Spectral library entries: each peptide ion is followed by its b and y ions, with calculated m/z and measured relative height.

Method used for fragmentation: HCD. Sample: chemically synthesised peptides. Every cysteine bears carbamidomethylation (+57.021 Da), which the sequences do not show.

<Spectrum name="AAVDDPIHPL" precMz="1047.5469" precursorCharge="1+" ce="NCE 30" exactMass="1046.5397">
<mass_to_charge>143.0815 229.1547 242.1499 357.1768 366.2136 472.2038 569.2566 576.3504 682.3406 691.3774 819.3995</mass_to_charge>
<rel_int>200 2700 300 400 5601 2500 2200 4299 3501 900 10000</rel_int>
<ann>"b2" "y2" "b3" "b4" "y3" "b5" "b6" "y5" "b7" "y6" "b8"</ann>
</Spectrum>

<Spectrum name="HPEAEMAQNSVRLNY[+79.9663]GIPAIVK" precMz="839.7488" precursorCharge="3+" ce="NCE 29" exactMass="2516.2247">
<mass_to_charge>147.1128 235.1190 246.1812 359.2653 364.1616 430.3024 527.3552 564.2413 662.3629 675.8146 695.2817 697.4607 732.3566 789.3781 876.4638 910.8929 911.9824 939.4036 977.5026 995.9457 1042.0239 1054.5333 1077.5425 1079.9906 1136.5326 1142.0638 1167.6173 1186.0669 1190.5902</mass_to_charge>
<rel_int>4099 10000 5400 1801 900 300 6602 500 600 800 300 400 300 700 700 500 1700 3301 2100 7798 700 500 2900 2900 2500 3999 600 800 5098</rel_int>
<ann>"y1" "b2" "y2" "y3" "b3" "y4" "y5" "b5" "y11^2" "b12^2" "b6" "y7" "b13^2" "b14^2" "y15^2" "b15^2" "y16^2" "b16^2" "y17^2" "b17^2" "y18^2" "y9" "y19^2" "b19^2" "b20^2" "y20^2" "y10" "b21^2" "y21^2"</ann>
</Spectrum>

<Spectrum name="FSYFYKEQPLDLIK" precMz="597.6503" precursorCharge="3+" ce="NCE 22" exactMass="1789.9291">
<mass_to_charge>147.1128 235.1077 349.7260 373.2809 398.1711 488.3079 542.3240 545.2394 547.2531 623.8557 697.3900 709.8350 778.9216 822.4376 826.5033 955.5459 1093.4989</mass_to_charge>
<rel_int>200 3101 600 300 400 200 400 200 400 2400 4399 100 10000 4500 100 300 200</rel_int>
<ann>"y1" "b2" "y6^2" "y3" "b3" "y4" "y9^2" "b4" "b8^2" "y10^2" "y11^2" "b11^2" "y12^2" "y13^2" "y7" "y8" "b8"</ann>
</Spectrum>

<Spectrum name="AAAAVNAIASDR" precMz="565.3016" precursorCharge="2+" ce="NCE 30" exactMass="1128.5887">
<mass_to_charge>143.0815 175.1190 214.1186 285.1557 290.1459 377.1779 384.2242 423.2274 448.2150 494.2645 498.2671 561.2991 569.3042 632.3362 746.3792 845.4476 916.4847 987.5218</mass_to_charge>
<rel_int>2600 800 4900 5200 300 1000 1200 500 3601 100 300 3401 600 2700 10000 5000 2400 1600</rel_int>
<ann>"b2" "y1" "b3" "b4" "y2" "y3" "b5" "y8^2" "y4" "y10^2" "b6" "y5" "b7" "y6" "y7" "y8" "y9" "y10"</ann>
</Spectrum>

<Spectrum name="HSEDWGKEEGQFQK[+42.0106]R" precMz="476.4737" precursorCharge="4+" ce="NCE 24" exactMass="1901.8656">
<mass_to_charge>175.1190 225.0982 237.1452 310.6794 328.1272 345.2245 354.1408 374.7086 469.1678 473.2831 485.2067 549.7280 578.2387 620.3515 642.2680 655.2471 712.2686 715.8022 748.4100 779.8315</mass_to_charge>
<rel_int>1200 600 600 3701 1100 5801 400 200 3799 10000 600 2200 4399 7798 4199 1700 1500 1100 1600 200</rel_int>
<ann>"y1" "b2" "y3^2" "y4^2" "b5^2" "y2" "b3" "y5^2" "b4" "y3" "b8^2" "b9^2" "b10^2" "y4" "b11^2" "b5" "b6" "b12^2" "y5" "b13^2"</ann>
</Spectrum>

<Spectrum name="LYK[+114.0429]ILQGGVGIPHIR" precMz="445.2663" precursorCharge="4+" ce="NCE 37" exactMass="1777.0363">
<mass_to_charge>175.1190 213.1346 261.6610 277.1547 288.2030 346.7137 425.2619 519.2925 522.3147 632.3766 635.3987 692.4202 745.4607 791.4886 848.5101 905.5316</mass_to_charge>
<rel_int>1300 300 2200 400 700 200 1200 1801 10000 1000 400 3000 200 200 300 600</rel_int>
<ann>"y1" "y3^2" "y4^2" "b2" "y2" "y6^2" "y3" "b3" "y4" "b4" "y5" "y6" "b5" "y7" "y8" "y9"</ann>
</Spectrum>

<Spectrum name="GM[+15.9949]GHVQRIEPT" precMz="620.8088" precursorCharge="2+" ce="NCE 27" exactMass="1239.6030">
<mass_to_charge>120.0655 205.0641 217.1183 346.1609 391.6899 399.1445 448.2320 490.2696 498.2129 512.7533 518.7803 561.2797 592.2980 615.3461 626.2715 743.4046 782.3726 842.4730 895.4567 979.5320 1024.4993 1036.5535</mass_to_charge>
<rel_int>370 370 10000 555 555 926 741 1296 1111 9443 1852 1666 370 926 370 2222 370 1852 1111 185 5928 926</rel_int>
<ann>"y1" "b2" "y2" "y3" "b7^2" "b4" "b8^2" "y8^2" "b5" "b9^2" "y9^2" "b10^2" "y10^2" "y5" "b6" "y6" "b7" "y7" "b8" "y8" "b9" "y9"</ann>
</Spectrum>

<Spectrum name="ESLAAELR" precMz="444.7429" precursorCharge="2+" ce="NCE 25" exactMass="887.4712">
<mass_to_charge>175.1190 217.0819 280.1635 288.2030 330.1660 336.7056 417.2456 488.2827 559.3198 672.4039 759.4359</mass_to_charge>
<rel_int>500 1000 600 2500 400 900 3601 9199 10000 2700 600</rel_int>
<ann>"y1" "b2" "y5^2" "y2" "b3" "y6^2" "y3" "y4" "y5" "y6" "y7"</ann>
</Spectrum>

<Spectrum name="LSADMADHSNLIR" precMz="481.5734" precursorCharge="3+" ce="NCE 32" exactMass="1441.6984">
<mass_to_charge>175.1190 201.1234 288.2030 370.2141 387.1874 401.2871 427.7276 463.2462 515.3300 528.7664 586.2798 602.3621 621.7984 665.3145 739.4210 854.4479 925.4850 1042.4258 1056.5255 1171.5525</mass_to_charge>
<rel_int>3000 3999 900 2500 200 400 1400 2900 1899 5298 5498 4800 7798 10000 5400 4700 4099 400 1100 700</rel_int>
<ann>"y1" "b2" "y2" "y6^2" "b4" "y3" "y7^2" "y8^2" "y4" "y9^2" "y10^2" "y5" "y11^2" "y12^2" "y6" "y7" "y8" "b10" "y9" "y10"</ann>
</Spectrum>

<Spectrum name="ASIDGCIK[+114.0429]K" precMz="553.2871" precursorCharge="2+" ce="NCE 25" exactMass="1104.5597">
<mass_to_charge>147.1128 159.0764 272.1605 387.1874 389.2507 417.7105 444.2089 474.2526 502.3347 517.7686 604.2396 662.3654 717.3236 719.3868 834.4138 947.4979 959.4615 1034.5299</mass_to_charge>
<rel_int>1400 1500 300 1500 1200 400 100 5698 800 2700 100 1000 200 5000 10000 2000 1100 200</rel_int>
<ann>"y1" "b2" "b3" "b4" "y2" "y6^2" "b5" "y7^2" "y3" "y8^2" "b6" "y4" "b7" "y5" "y6" "y7" "b8" "y8"</ann>
</Spectrum>

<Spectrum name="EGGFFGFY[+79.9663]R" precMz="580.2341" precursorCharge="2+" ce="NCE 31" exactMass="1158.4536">
<mass_to_charge>175.1190 187.0713 244.0928 385.1571 391.1612 418.1486 565.2170 622.2385 769.3069 916.3753 973.3968 1030.4182</mass_to_charge>
<rel_int>500 200 800 900 200 1000 1300 10000 6401 500 600 300</rel_int>
<ann>"y1" "b2" "b3" "y5^2" "b4" "y2" "y3" "y4" "y5" "y6" "y7" "y8"</ann>
</Spectrum>